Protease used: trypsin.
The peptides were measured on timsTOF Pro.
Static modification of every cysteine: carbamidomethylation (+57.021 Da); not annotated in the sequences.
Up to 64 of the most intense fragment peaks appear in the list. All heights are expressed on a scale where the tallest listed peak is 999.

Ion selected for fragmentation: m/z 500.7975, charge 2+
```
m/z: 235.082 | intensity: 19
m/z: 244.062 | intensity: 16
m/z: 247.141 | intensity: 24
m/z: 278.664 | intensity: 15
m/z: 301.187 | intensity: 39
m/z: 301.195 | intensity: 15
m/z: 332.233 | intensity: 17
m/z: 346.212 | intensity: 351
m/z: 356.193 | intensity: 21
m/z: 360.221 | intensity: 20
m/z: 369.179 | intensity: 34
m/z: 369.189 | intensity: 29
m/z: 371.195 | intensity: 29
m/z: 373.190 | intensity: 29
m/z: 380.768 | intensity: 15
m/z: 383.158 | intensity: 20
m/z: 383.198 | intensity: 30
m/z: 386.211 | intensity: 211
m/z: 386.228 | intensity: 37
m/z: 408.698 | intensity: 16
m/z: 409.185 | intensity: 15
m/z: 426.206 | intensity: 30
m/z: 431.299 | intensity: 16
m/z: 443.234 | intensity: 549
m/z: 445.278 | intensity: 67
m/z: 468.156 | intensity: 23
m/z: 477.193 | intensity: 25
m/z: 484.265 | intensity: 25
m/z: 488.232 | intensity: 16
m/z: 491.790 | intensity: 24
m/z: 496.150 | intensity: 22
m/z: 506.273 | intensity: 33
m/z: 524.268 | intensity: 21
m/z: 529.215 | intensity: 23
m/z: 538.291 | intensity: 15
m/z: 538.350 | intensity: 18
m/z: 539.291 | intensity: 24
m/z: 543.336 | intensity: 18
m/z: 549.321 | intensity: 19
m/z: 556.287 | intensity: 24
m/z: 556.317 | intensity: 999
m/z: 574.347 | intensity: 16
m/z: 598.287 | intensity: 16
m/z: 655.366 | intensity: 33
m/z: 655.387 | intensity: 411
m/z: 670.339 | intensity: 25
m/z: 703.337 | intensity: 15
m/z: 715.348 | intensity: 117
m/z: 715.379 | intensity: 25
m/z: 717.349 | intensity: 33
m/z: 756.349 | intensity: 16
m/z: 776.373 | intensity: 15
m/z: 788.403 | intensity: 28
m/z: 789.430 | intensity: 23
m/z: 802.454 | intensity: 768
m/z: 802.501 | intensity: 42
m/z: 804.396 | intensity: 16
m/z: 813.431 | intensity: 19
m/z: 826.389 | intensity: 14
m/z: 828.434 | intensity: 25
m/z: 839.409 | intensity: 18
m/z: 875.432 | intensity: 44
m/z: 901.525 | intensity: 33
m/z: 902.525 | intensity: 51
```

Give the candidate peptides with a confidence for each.
VVFVIGPGGR (prob. 99%)

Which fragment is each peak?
[(247.14, "internal VF"), (278.66, "y(6)++"), (346.21, "b(3)"), (369.19, "y(4)-NH3"), (386.21, "y(4)"), (426.21, "y(5)-NH3"), (443.23, "y(5)"), (445.28, "b(4)"), (491.79, "p-H2O++"), (539.29, "y(6)-NH3"), (556.32, "y(6)"), (655.39, "y(7)"), (802.45, "y(8)"), (901.53, "y(9)")]